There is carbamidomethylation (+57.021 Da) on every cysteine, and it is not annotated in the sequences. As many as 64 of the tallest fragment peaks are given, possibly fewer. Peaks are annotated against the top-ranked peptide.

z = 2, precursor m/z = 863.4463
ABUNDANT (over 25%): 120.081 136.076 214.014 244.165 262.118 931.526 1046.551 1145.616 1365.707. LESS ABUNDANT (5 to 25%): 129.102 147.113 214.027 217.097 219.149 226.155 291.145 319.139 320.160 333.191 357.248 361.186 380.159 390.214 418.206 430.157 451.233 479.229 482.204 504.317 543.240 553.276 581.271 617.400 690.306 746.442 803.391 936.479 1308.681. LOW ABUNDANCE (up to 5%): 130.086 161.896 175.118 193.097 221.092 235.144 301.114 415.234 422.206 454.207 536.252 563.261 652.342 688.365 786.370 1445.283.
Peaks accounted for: 147.113 = y1, 244.165 = y2, 357.248 = y3, 504.317 = y4, 617.400 = y5, 746.442 = y6, 931.526 = y8, 1046.551 = y9, 1145.616 = y10, 1308.681 = y11, 1365.707 = y12, 262.118 = b3, 361.186 = b4, 418.206 = b5, 581.271 = b6, 129.102 = y1-H2O, 130.086 = y1-NH3, 226.155 = y2-H2O, 563.261 = b6-H2O, 333.191 = a4, 390.214 = a5, 553.276 = a6, 193.097 = int. GY-CO, 221.092 = int. GY, 301.114 = int. DGQ, 320.160 = int. VGY, 430.157 = int. DGQE, 120.081 = immonium F, 136.076 = immonium Y
Best match: GGFVGYVDGQEIFLPK, secure, 99%
Formula: C82H120N18O23 | Theoretical neutral mass: 1724.8774 Da | Error: +0.4 ppm | Share of listed intensity explained: 76% | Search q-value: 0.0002 | Order taken from the database: G1-F3, G9-Q10

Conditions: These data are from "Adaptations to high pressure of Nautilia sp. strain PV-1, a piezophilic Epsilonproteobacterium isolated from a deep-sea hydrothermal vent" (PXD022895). organism=Nautilia sp. PV-1. Recorded for this sample: strain: PV-1; material: cells; genome: NZ_CP026530. Proteins were digested with trypsin. Acquisition instrument: Q Exactive HF.